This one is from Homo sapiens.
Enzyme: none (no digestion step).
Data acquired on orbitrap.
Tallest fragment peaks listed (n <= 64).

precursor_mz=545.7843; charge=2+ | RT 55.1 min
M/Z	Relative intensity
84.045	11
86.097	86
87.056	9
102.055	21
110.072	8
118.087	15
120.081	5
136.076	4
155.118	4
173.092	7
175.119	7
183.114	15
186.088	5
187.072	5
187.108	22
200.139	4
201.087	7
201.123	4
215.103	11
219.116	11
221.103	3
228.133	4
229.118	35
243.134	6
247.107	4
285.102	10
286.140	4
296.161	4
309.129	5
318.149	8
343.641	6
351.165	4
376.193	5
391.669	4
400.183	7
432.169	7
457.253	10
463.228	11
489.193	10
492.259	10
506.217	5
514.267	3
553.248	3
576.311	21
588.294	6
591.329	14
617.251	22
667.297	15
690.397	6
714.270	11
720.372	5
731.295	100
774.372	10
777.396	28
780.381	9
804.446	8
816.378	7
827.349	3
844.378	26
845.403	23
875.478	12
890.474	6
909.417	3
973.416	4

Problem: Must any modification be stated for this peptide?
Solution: Modifications to report: none.

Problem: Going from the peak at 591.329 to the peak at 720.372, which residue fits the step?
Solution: The match is glutamate (E): gap 129.043, residue mass 129.043.

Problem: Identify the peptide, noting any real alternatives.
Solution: EALGEVMVSR
Match confidence: 0.99

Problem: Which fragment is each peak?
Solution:
mz,ion
175.119,y1
492.259,y4
591.329,y5
720.372,y6
777.396,y7
890.474,y8
201.087,b2
296.161,b3-H2O
102.055,a1
173.092,a2
286.140,int(GEV)
318.149,int(MVS)
84.045,immonium E-H2O
86.097,immonium L/I